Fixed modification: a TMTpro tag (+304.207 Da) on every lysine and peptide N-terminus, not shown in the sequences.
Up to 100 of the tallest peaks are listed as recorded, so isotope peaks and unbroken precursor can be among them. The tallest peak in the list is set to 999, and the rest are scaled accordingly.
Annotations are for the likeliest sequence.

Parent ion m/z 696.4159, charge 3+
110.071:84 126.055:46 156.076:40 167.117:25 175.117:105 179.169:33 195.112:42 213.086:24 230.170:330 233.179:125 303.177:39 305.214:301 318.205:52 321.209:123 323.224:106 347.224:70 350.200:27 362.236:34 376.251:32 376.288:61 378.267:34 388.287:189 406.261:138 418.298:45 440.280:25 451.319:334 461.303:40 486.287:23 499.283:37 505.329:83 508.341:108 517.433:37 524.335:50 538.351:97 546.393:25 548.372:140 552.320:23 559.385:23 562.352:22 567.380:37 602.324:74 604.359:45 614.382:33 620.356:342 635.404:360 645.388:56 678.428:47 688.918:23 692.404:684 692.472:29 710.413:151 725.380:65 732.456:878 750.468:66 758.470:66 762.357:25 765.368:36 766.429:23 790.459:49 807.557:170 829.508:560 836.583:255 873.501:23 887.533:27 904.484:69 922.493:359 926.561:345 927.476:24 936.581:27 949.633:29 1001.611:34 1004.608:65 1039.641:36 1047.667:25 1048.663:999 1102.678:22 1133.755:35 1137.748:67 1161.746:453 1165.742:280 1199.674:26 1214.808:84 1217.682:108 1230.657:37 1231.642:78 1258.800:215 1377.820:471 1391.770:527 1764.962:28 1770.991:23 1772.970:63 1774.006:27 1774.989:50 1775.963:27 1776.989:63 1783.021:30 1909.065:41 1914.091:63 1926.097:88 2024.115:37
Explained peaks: 451.32: y1, 508.34: y2, 710.41: y3, 922.49: y5, 406.26: b1, 505.33: b2, 620.36: b3, 1165.74: b5, 1377.82: b7, 692.40: y3-H2O, 904.48: y5-H2O, 378.27: a1, 1137.75: a5, 305.21: tag ion
Sequence: TVDLKPDW(+15.99)GK
Confidence: 0.75

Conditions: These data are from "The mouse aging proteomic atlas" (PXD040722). Origin (species): Mus musculus. Sample conditions: strain: C57BL/6J; genotype: wild type; mixed in run: ages 6, 15, 24 and 30 months. The proteins were cleaved with trypsin. What were the spectra measured on? Orbitrap Fusion Lumos.